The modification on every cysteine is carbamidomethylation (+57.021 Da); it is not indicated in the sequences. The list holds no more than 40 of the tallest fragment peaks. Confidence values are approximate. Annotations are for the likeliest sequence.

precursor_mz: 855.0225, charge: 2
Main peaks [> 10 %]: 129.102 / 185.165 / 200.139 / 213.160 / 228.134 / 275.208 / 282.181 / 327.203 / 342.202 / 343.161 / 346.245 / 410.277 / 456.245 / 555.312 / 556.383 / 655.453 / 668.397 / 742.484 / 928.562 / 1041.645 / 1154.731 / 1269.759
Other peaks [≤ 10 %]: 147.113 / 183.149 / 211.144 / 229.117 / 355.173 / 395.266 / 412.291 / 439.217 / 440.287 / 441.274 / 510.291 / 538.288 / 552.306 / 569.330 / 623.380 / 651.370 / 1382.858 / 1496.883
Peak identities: y1 (147.113), y2 (275.208), y3 (346.245), y5 (556.383), y6 (655.453), y7 (742.484), y8 (928.562), y9 (1041.645), y10 (1154.731), y11 (1269.759), y13 (1496.883), b2 (213.160), b3 (327.203), b4 (440.287), b5 (555.312), b6 (668.397), y1-H2O (129.102), b5-NH3 (538.288), b6-NH3 (651.370), a2 (185.165), a4 (412.291), internal PI-CO (183.149), internal AK (200.139), internal PI (211.144), internal LN (228.134), internal ID (229.117), internal PIA (282.181), internal IDL (342.202), internal NID (343.161), internal PIAK (410.277), internal LNID (456.245)
Plausible peptides:
1) VLNIDLLWSVPIAKK, 0.99
Calculated monoisotopic mass: 1708.0287 Da; Intensity explained: 92%; Bonds covered: 12 of 14; Neutral mass: 1708.030 Da

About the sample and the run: Sample details: run type: standard. The peptide ions were fragmented by HCD. The peptides are synthetic standards.